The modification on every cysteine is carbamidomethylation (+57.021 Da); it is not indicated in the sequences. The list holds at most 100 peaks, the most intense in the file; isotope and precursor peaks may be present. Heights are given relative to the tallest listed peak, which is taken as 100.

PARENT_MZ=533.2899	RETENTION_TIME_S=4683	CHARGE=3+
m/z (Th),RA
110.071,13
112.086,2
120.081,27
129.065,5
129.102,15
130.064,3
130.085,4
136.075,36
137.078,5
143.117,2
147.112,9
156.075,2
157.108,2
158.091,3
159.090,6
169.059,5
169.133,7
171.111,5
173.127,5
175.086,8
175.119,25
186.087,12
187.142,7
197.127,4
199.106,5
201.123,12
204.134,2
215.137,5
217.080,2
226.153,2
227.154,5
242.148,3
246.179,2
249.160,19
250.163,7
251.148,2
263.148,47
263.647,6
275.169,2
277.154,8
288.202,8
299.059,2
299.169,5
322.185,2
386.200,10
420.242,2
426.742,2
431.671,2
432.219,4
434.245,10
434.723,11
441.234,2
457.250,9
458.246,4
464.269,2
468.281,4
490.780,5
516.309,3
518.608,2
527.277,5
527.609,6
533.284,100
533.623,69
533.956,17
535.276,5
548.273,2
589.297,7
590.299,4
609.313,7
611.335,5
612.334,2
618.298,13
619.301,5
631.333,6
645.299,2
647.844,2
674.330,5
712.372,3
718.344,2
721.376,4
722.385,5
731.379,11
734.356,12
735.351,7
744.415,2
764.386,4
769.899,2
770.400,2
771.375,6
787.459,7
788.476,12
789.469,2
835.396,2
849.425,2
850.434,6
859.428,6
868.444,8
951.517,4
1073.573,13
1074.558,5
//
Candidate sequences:
1. RRPDTLQLWQER (99%)
Chemical formula: C69H112N24O20
Monoisotopic mass: 1596.8485 Da
Precursor mass error: -0.4 ppm
Share of listed intensity explained: 23%
Bonds covered: 9 of 11
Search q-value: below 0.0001
Neutral mass: 1596.848 Da
Order taken from the database: P3-D4, T5-L6
Labelled peaks:
b4 2+: 263.148
y1: 175.119
y4: 618.298
y8: 1073.573
y5: 731.379
b7 2+: 434.245
b5-NH3: 609.313
b4 2+ M+1: 263.647
imm. W: 159.090
y6: 859.428
prec-NH3 3+: 527.609
b8 2+: 490.780
y4 M+1: 619.301
prec-H2O 3+: 527.277
b6-NH3: 722.385
y11 2+: 721.376
y3: 432.219
y1-NH3: 158.091
b11 2+: 712.372
b2 2+: 157.108
imm. R-NH3: 112.086
b10 2+: 647.844

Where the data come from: Taxonomy: Mus musculus. Anti-Anks3 immunoprecipitation with Protein G magnetic beads; SDS-PAGE, 75 kDa band excised, in-gel reduction, alkylation and trypsin digestion; nanoACQUITY C18 nanoLC, Orbitrap HCD MS/MS, label-free quantitation, triplicate injections. Recorded for this sample: strain: Pkd1 flox/flox; Pax8rtTA; TetOCre; material: primary kidney cell culture; extract: anti-Anks3 immunoprecipitate, 75 kDa gel band. Digestion protease: trypsin. Instrument | Q Exactive Plus.